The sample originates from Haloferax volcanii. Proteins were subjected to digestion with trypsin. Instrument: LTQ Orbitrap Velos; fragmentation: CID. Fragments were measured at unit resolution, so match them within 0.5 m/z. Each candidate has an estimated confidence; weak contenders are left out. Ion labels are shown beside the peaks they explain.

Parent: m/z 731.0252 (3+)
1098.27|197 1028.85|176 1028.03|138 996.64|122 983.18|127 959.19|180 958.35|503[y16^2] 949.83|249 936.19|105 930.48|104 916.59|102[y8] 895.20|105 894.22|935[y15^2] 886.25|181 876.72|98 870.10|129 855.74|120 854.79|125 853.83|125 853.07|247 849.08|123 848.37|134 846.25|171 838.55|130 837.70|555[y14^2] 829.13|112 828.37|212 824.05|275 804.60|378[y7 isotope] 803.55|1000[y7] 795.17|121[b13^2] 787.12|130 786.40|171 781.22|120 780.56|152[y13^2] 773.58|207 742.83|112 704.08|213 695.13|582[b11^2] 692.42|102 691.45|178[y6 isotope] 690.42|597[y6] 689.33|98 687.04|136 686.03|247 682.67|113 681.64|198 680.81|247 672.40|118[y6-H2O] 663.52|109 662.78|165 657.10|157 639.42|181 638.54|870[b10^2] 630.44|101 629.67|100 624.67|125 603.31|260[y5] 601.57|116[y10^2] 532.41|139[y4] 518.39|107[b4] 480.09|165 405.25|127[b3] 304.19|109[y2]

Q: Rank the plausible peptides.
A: {"M[Oxidation]EQLNETQREILSALDER": "99%"}

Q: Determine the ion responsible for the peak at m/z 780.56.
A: m/z 780.56 is y13^2: the last 13 residues (ETQREILSALDER), charge 2+.

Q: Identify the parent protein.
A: Chromosome segregation protein (G3A49_13445, A0A6C0UXG0), residues 1 to 18; the same sequence is also encoded elsewhere (other genes: 1).